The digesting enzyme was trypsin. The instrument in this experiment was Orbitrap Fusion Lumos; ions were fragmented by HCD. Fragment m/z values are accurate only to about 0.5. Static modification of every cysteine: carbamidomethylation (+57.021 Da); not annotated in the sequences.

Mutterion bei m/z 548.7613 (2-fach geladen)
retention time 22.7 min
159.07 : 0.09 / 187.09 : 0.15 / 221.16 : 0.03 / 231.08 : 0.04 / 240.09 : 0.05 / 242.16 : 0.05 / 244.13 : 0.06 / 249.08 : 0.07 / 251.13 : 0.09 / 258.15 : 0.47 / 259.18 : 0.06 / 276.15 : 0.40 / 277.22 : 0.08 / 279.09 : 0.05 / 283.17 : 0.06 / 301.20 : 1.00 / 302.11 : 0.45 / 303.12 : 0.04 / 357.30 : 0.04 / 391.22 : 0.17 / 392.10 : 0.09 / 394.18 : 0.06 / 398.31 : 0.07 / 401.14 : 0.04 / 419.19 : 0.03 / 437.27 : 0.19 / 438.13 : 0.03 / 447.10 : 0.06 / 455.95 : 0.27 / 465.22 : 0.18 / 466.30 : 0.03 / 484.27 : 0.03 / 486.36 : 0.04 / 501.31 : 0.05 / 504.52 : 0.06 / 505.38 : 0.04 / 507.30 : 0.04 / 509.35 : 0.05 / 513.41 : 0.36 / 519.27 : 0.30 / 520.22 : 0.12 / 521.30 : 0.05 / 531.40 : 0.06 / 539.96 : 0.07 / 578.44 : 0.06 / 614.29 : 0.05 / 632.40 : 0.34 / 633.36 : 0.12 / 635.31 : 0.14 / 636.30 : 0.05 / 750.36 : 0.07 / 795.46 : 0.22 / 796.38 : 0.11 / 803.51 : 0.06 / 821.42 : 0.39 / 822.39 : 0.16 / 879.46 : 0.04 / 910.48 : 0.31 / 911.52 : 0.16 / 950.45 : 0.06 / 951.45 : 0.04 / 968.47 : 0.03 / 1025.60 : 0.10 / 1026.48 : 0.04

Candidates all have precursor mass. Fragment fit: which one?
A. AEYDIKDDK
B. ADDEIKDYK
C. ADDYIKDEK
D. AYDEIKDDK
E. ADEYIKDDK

ADDYIKDEK (C). Matched ions (b and y): 4 for A, 11 for B, 16 for C, 4 for D and 8 for E.

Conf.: 0.99
Ions assigned:
276.15	y2+
391.22	y3+
519.27	y4+
632.40	y5+
795.46	y6+
398.31	y6++
910.48	y7+
455.95	y7++
1025.60	y8+
513.41	y8++
187.09	b2+
465.22	b4+
821.42	b7+
950.45	b8+
258.15	y2-H2O+
501.31	y4-H2O+
251.13	y4-H2O++
614.29	y5-H2O+
803.51	b7-H2O+
159.07	a2+
539.96	parent-H2O++
466.30	b4+ 13C
520.22	y4+ 13C
633.36	y5+ 13C
796.38	y6+ 13C
822.39	b7+ 13C
911.52	y7+ 13C
951.45	b8+ 13C
1026.48	y8+ 13C